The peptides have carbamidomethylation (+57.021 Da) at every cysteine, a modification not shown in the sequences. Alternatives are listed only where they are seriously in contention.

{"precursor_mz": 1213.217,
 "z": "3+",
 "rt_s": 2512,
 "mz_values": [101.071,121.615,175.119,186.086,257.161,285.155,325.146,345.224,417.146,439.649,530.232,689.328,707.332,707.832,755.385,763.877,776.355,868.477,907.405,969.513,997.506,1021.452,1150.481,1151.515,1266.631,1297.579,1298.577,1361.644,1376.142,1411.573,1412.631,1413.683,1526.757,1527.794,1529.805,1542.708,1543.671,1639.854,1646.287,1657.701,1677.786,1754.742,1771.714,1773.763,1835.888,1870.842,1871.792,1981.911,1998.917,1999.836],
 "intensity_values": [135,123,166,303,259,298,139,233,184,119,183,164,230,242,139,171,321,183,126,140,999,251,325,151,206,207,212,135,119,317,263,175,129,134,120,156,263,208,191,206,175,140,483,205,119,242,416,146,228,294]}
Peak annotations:
y_1: 175.119
y_3: 345.224
y_6: 689.328
y_7: 776.355
y_8: 907.405
y_9: 1021.452
y_10: 1150.481
y_11: 1297.579
y_12: 1411.573
y_14: 1657.701
y_15: 1771.714
b_3: 186.086
b_4: 285.155
b_9: 755.385
b_10: 868.477
b_11: 997.506
b_14: 1266.631
b_15²⁺: 707.332
b_16: 1526.757
b_16²⁺: 763.877
b_17: 1639.854
y_2-NH3: 257.161
a_11: 969.513
int(PGDM[Oxidation]): 417.146
int(PGDM[Oxidation]L): 530.232
Q immonium: 101.071
b_15²⁺ M+1: 707.832
y_11 M+1: 1298.577
Peptide matches:
1. GGAVAADGRIEPGDM[Oxidation]LLQVNDMNFENMSNDDAVR, near certain, 98%
Mods: oxidation on M15
Formula: C148H237N45O56S3
Monoisotopic mass: 3636.6243 Da
Share of listed intensity explained: 63%
Backbone bonds with an ion: 20 of 33
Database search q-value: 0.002
Source protein: Segment polarity protein dishevelled homolog DVL-2 (DVL2, O14641)
Location: 302-335
Species: Homo sapiens
Measured neutral mass: 3636.629 Da

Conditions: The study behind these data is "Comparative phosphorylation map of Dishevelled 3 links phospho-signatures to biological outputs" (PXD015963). Organism(s): Homo sapiens. Sample details: strain: HEK293T; material: cells, anti-FLAG immunoprecipitate (DVL3 gel band); genotype: FLAG-DVL3 overexpression; treatment: CK2α co-expression; extract: TiO2 phosphopeptide enrichment. The enzyme used for digestion was trypsin. The measurements used LTQ Orbitrap Elite as the mass spectrometer and HCD for fragmentation.